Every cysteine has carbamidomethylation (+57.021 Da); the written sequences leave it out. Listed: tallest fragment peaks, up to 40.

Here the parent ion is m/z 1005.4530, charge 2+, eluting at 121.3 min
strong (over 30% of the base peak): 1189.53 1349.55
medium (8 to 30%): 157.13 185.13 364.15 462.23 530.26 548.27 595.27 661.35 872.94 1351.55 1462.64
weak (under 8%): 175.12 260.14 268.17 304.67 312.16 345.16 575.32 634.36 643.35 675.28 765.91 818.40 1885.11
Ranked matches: {"AIFDTLCPNCGGEISAER": "highly likely"}
Molecular formula: C83H132N24O30S2; Calculated mass: 2008.8983 Da; Error: -3.4 ppm; Intensity explained: 81%; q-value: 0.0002; Measured neutral mass: 2008.891 Da
Ion assignments:
- a2, 157.13
- y1, 175.12
- b2, 185.13
- internal FDT, 364.15
- y4, 462.23
- b5-H2O, 530.26
- b5, 548.27
- y5, 575.32
- y11^2, 595.27
- b6-H2O, 643.35
- b6, 661.35
- y12^2, 675.28
- y8, 818.40
- y11, 1189.53
- y12, 1349.55
- y13, 1462.64

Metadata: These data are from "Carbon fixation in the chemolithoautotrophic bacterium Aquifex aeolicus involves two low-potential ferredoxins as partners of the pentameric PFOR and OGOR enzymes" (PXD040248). Derived from Aquifex aeolicus. The sample: strain: VF5; material: cells; medium: SME mineral medium with thiosulfate under H2/CO2; time: late exponential phase; extract: total protein extract (5% SDS), S-Trap digestion. Enzyme: trypsin. Recorded with HCD fragmentation (instrument: Q Exactive).